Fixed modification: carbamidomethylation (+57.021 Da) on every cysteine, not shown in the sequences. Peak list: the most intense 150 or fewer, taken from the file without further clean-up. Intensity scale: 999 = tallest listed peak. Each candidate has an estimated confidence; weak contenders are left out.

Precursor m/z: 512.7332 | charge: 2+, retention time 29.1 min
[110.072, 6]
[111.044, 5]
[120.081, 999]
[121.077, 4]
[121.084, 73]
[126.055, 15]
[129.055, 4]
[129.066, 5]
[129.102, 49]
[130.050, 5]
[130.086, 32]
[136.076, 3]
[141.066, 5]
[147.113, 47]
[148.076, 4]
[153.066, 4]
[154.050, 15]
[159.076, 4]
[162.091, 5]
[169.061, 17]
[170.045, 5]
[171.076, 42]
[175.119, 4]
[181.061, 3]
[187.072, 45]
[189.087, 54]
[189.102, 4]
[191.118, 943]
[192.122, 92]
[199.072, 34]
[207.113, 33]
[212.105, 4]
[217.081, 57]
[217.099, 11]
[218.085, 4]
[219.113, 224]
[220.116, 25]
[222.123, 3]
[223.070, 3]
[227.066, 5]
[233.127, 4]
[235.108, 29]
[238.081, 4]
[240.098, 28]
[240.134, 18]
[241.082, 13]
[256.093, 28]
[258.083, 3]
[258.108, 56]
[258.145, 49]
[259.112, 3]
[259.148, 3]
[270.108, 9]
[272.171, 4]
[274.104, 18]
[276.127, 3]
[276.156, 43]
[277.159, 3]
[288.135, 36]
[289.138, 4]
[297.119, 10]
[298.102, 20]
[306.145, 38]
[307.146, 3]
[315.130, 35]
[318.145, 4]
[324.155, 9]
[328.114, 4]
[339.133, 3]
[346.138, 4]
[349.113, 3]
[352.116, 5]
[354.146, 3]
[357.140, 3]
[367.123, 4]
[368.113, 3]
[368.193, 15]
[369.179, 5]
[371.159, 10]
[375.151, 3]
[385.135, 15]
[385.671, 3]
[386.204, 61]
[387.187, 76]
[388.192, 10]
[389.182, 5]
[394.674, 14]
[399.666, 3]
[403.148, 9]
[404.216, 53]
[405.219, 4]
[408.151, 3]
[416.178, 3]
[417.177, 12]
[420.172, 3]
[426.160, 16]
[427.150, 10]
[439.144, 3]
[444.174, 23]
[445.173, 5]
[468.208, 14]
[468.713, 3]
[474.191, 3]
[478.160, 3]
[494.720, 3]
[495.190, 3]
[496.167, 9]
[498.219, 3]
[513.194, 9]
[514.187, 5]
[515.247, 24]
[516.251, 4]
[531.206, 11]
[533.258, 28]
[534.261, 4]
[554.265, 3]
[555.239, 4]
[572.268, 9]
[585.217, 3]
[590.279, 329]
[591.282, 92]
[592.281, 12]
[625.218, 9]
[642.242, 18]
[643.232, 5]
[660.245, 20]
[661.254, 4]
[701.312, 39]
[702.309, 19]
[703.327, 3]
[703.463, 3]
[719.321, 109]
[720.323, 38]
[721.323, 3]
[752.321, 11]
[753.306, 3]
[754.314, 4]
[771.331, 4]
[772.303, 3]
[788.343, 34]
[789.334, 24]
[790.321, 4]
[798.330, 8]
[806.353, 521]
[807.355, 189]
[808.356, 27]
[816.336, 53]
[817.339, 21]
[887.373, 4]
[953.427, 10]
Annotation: immonium F (120.08), immonium F iso1 (121.08), y1-H2O (129.10), y1-NH3 (130.09), y1 (147.11), internal-EG-CO (159.08), internal-EG-H2O (169.06), internal-EG (187.07), internal-SE-CO (189.09), a2 (191.12), a2 iso1 (192.12), internal-SE-H2O (199.07), internal-FS-CO (207.11), internal-SE (217.08), internal-FS-H2O (217.10), internal-SE iso1 (218.09), b2 (219.11), b2 iso1 (220.12), internal-FS (235.11), internal-EQ-H2O (240.10), internal-SEG-H2O (256.09), internal-EQ (258.11), y2-H2O (258.15), internal-EQ iso1 (259.11), y2-H2O iso1 (259.15), internal-SEG (274.10), y2 (276.16), y2 iso1 (277.16), b3-H2O (288.14), b3-H2O iso1 (289.14), internal-GEQ-H2O (297.12), b3 (306.15), b3 iso1 (307.15), internal-GEQ (315.13), y3-H2O (386.20), y3-NH3 (387.19), y3-NH3 iso1 (388.19), y7-H2O²⁺ (394.67), internal-SEGE (403.15), y3 (404.22), y3 iso1 (405.22), b4-H2O (417.18), internal-EGEQ (444.17), internal-EGEQ iso1 (445.17), y8-H2O²⁺ (468.21), y8-H2O²⁺ iso1 (468.71), y4-H2O (515.25), y4-H2O iso1 (516.25), y4 (533.26), y4 iso1 (534.26), y5-H2O (572.27), y5 (590.28), y5 iso1 (591.28), y5 iso2 (592.28), y6-H2O (701.31), y6-H2O iso1 (702.31), y6 (719.32), y6 iso1 (720.32), y6 iso2 (721.32), y7-H2O (788.34), y7-NH3 (789.33), y7 (806.35), y7 iso1 (807.36), y7 iso2 (808.36), y8 (953.43)
Ranking:
* AFSEGEQEK	very high, 99%
Molecular formula: C43H65N11O18; Monoisotopic mass: 1023.4509 Da; Precursor error: +0.9 ppm; Protein: Probable helicase senataxin (SETX, Q7Z333); Protein positions: 2637-2645; Measured neutral mass: 1023.452 Da; Order not shown by the fragments: none

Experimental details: Biological source: Homo sapiens. Enzyme: trypsin. Acquired with HCD fragmentation.